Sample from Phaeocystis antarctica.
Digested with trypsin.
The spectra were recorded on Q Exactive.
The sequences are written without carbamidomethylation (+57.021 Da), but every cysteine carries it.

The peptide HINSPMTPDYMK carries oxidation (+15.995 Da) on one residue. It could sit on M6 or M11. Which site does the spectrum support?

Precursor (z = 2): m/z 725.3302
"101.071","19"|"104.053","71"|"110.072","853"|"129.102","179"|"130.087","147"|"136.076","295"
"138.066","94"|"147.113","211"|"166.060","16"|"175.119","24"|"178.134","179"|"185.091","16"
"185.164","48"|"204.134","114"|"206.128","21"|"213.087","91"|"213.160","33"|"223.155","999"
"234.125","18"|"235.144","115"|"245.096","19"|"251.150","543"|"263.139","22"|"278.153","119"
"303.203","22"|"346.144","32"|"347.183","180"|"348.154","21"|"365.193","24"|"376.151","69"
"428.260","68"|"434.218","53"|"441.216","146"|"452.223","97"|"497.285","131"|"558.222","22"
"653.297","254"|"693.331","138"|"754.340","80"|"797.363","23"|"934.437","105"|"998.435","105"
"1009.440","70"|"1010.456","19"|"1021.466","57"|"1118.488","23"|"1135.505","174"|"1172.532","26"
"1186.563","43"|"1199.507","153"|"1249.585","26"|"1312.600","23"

Compatible with y2 at 278.153, y3 at 441.216 and y5 at 653.297: M6. Not compatible: M11. Site assignment: M6 (HINSPM(+15.99)TPDYMK).

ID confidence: very high, 99%
Matched peaks: 147.113 -> y1, 278.153 -> y2, 441.216 -> y3, 653.297 -> y5, 754.340 -> y6, 998.435 -> y8, 1199.507 -> y10, 1312.600 -> y11, 251.150 -> b2, 365.193 -> b3, 452.223 -> b4, 797.363 -> b7, 1009.440 -> b9, 129.102 -> y1-H2O, 130.087 -> y1-NH3, 934.437 -> y8-CH4SO, 1021.466 -> y9-CH4SO, 1135.505 -> y10-CH4SO, 347.183 -> b3-H2O, 434.218 -> b4-H2O, 223.155 -> a2, 693.331 -> p-CH4SO²⁺, 185.091 -> internal SP, 213.087 -> internal PD, 245.096 -> internal PM(+15.99), 346.144 -> internal PM(+15.99)T, 376.151 -> internal PDY, 558.222 -> internal PM(+15.99)TPD, 104.053 -> M immonium, 110.072 -> H immonium, 136.076 -> Y immonium